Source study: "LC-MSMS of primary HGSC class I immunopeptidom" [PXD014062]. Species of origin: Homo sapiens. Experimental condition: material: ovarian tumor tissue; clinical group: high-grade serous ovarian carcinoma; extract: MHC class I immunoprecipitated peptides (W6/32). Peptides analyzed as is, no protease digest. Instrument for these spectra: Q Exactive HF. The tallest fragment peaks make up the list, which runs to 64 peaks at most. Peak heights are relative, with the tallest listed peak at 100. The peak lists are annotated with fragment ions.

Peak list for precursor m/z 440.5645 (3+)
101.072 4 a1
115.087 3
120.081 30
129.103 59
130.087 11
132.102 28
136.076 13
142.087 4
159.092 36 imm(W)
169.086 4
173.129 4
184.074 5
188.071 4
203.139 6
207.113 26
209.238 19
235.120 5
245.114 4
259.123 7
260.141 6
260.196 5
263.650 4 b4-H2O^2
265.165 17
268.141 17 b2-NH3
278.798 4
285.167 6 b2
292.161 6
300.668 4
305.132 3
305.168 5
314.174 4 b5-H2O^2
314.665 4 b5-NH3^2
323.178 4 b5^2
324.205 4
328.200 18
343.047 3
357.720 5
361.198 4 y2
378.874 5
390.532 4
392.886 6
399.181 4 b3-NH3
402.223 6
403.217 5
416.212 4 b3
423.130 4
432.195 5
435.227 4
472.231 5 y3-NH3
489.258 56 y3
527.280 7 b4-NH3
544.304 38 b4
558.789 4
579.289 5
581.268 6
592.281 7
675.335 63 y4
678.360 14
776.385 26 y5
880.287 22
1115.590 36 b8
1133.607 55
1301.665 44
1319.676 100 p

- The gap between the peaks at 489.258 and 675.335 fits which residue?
  The residue matching the gap of 186.077 is tryptophan (W), residue mass 186.079.

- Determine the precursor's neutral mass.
  In daltons, 1318.672, from (m/z − 1.00728) × 3.

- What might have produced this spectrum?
  QRMKTWQRW (prob. 0.99)